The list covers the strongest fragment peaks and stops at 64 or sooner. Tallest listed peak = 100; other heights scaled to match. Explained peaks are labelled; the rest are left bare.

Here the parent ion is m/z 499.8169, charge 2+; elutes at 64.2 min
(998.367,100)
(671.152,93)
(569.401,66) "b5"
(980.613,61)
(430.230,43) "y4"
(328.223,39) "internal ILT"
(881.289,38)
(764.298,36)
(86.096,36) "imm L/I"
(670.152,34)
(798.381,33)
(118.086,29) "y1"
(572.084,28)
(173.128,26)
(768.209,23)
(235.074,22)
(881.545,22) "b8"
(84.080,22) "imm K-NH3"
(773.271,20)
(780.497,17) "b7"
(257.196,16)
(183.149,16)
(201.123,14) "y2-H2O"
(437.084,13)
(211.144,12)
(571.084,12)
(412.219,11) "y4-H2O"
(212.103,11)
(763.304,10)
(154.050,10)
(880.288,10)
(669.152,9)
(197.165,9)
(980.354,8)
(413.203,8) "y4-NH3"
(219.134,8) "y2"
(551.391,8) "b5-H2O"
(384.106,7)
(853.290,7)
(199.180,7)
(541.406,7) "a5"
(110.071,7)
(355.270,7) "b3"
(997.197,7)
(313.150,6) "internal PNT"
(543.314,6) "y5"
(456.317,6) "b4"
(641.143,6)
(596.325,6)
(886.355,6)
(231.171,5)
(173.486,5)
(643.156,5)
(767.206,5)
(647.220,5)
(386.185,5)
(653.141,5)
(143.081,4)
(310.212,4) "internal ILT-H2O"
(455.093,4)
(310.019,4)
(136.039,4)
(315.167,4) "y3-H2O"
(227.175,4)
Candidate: KILTIPNTV
Estimated confidence: 99%
Formula: C46H83N11O13
Bond coverage: 5 of 8
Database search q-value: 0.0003
Protein's organism: Homo sapiens
Measured neutral mass: 997.619 Da
Order not fixed by the main ion series: K1-L3, P6-N7

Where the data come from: Taxonomy: Homo sapiens. The sample: run type: fraction series; strain: SK-N-MC expressing HLA-A*02:01; material: cells; health: Ewing sarcoma; treatment: untreated; extract: HLA class I peptides (bb7.2 immunoprecipitation); fraction: 1. No protease was added before measurement. The data come from Orbitrap Fusion.